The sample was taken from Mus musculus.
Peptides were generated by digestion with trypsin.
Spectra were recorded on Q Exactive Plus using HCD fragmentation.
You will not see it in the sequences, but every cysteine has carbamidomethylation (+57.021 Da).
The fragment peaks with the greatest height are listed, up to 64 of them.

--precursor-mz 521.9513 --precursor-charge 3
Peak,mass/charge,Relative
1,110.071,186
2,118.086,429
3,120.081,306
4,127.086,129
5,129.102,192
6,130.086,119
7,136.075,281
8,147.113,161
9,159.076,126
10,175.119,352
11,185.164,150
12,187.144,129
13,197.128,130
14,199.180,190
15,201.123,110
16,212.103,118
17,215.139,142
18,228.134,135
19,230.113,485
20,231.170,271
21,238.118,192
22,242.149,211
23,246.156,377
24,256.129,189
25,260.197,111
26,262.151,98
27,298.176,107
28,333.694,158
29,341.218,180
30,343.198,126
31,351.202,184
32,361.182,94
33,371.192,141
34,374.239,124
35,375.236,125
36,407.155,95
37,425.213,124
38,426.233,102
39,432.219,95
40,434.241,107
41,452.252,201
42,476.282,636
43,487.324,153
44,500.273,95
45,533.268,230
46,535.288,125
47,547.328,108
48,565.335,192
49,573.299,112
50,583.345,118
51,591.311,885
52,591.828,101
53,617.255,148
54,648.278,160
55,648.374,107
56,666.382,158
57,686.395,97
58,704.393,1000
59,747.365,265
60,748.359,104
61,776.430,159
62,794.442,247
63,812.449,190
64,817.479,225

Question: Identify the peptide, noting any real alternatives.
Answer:
- IQEYNVLLDTLSR	0.99

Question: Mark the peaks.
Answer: y1 at 175.12, y2 at 262.15, y3 at 375.24, y4 at 476.28, y5 at 591.31, y6 at 704.39, y7 at 817.48, b2 at 242.15, b3 at 371.19, b6 at 747.37, y5-H2O at 573.30, a3 at 343.20, int(EYN) at 407.16, imm(Y) at 136.08

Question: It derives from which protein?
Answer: Alpha-2-macroglobulin receptor-associated protein (Lrpap1, P55302), residues 186 to 198.